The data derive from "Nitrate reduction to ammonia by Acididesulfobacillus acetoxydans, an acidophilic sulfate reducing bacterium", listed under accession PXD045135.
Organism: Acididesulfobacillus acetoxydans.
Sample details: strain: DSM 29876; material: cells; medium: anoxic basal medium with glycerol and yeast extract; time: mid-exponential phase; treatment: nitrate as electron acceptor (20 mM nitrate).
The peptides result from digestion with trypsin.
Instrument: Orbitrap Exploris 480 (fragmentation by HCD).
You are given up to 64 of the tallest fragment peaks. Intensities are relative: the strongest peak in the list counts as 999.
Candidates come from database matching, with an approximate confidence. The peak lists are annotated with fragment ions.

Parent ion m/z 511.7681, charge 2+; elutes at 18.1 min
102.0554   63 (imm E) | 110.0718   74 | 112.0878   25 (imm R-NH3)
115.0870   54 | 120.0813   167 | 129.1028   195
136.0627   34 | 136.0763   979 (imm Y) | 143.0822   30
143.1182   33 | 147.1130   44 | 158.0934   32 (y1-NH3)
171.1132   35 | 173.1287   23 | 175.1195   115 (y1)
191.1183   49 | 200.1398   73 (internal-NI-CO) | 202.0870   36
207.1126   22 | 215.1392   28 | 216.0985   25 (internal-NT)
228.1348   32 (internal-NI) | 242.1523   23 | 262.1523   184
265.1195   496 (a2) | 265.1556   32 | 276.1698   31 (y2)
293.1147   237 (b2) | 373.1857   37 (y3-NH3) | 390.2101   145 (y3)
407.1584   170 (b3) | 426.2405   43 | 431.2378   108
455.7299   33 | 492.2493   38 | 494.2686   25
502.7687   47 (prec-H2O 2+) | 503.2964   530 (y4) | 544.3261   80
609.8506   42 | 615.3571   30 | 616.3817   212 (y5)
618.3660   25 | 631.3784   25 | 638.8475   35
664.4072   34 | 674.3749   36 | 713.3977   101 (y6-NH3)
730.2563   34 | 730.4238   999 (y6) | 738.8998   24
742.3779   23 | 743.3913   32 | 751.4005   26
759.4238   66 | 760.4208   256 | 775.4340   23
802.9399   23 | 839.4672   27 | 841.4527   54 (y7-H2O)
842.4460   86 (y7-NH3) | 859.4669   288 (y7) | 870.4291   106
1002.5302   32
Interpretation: YENILNTR
Match confidence: 0.99
PTMs: none; Monoisotopic mass: 1021.5193 Da; Explained intensity: 68%; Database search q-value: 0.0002; Species: Acididesulfobacillus acetoxydans